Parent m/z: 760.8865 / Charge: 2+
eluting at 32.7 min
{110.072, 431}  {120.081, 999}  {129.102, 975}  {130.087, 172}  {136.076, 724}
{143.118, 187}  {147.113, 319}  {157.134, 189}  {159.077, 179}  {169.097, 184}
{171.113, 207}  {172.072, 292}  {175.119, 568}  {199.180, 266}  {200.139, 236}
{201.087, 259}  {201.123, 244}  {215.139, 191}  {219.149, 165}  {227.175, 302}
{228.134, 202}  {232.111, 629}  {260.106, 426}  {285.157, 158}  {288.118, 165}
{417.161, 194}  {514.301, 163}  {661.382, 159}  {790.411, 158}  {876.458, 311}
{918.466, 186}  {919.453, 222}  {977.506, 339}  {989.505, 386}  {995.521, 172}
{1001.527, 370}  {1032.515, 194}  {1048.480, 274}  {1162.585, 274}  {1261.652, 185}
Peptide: C(cam)VVNATGPFTDAIR
Conf.: 0.90
Modifications: carbamidomethylation on C1; Molecular formula: C65H105N19O21S; Theoretical neutral mass: 1519.7453 Da; Precursor error: +8.6 ppm; Backbone bonds with an ion: 5 of 13; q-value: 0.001; Residues the ladder does not order: C1-V2, N4-A5, G7-I13
Annotated peaks: 120.081 is immonium F | 175.119 is y1 | 232.111 is a2 | 260.106 is b2 | 285.157 is int VNA | 288.118 is int TDA | 876.458 is y8 | 977.506 is y9 | 1162.585 is y11 | 1261.652 is y12

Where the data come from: Biological source: Pocillopora acuta. Conditions of this sample: material: whole larvae (pool of 10); time: planula larva. The proteins were cleaved with trypsin. Mass spectrometer Q Exactive HF, fragmentation HCD.